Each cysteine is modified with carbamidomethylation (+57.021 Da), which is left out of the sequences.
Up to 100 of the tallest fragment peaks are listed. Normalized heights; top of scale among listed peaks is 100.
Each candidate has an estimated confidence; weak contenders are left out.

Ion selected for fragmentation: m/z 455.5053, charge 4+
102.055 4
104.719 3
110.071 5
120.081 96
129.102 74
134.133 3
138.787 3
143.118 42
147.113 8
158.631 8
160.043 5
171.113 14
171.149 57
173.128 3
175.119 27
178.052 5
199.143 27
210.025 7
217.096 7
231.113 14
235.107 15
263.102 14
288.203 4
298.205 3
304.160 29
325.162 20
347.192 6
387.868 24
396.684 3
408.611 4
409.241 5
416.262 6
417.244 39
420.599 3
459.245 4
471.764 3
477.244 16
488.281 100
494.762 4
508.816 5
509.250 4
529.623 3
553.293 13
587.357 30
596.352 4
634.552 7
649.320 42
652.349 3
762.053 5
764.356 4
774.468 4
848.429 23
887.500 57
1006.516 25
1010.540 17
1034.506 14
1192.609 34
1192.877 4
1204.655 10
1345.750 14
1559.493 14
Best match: VVSDKM(+15.99)EKSIVVAIER
Estimated probability: 0.90
Elemental formula: C78H139N21O26S | Calculated monoisotopic mass: 1817.9921 Da | Share of listed intensity explained: 27% | Bond coverage: 5 of 15 | Source protein: Small ribosomal subunit protein uS17 (rpsQ, P0AG65) | Taxon: Escherichia coli | Observed mass: 1817.992 Da
Annotation: imm(E) (102.055), a2 (171.149), y1 (175.119), b2 (199.143), y2 (304.160), y3 (417.244), y4 (488.281)

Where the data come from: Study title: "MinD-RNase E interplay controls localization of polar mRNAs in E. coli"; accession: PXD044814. Sample from Escherichia coli. Sample conditions: strain: chi1488 (minicell-producing); material: minicells (cell poles); extract: anti-GFP pull-down of MS2-GFP-bound RNA, on-bead tryptic digest. The protease here was trypsin. Analysis was carried out on Q Exactive Plus. The peak lists were processed by MaxQuant, which moves fragments of known charge to their 1+ m/z.